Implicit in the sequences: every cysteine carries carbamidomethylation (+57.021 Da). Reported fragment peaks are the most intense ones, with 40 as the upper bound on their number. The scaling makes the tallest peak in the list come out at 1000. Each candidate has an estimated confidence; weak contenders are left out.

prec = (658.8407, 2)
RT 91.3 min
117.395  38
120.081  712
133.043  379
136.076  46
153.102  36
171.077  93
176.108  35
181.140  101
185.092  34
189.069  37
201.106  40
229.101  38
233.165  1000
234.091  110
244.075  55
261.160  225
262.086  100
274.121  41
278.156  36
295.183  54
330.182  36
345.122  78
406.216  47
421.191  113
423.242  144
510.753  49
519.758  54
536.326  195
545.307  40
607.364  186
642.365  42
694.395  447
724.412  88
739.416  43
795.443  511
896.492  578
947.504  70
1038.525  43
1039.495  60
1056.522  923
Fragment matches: 233.165 is a2, 1056.522 is y9, 120.081 is imm F, 896.492 is y8, 795.443 is y7, 694.395 is y6, 133.043 is imm C(cam), 261.160 is b2, 536.326 is y4, 607.364 is y5, 423.242 is y3, 421.191 is b3, 234.091 is internal CT-CO, 181.140 is y1, 262.086 is internal CT, 1039.495 is y9-NH3, 244.075 is internal CT-H2O, 295.183 is y2, 519.758 is y9-H2O++, 406.216 is y3-NH3, 274.121 is internal IC, 278.156 is y2-NH3
Possible peptides:
1. FICTTSAIQNR(+6) - confident
Calculated mass: 1315.6650 Da
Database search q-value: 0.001
From protein: ATP-citrate synthase (ACLY, P53396)
Position in protein: 18-28
Organism: Homo sapiens

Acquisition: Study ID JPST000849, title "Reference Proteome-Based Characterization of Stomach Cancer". Sample origin: Homo sapiens. Sample details: strain: SNU-5; material: cells; health: stomach cancer; fraction: fraction 7. Proteins were cut into peptides with trypsin. Acquisition: HCD on Q Exactive.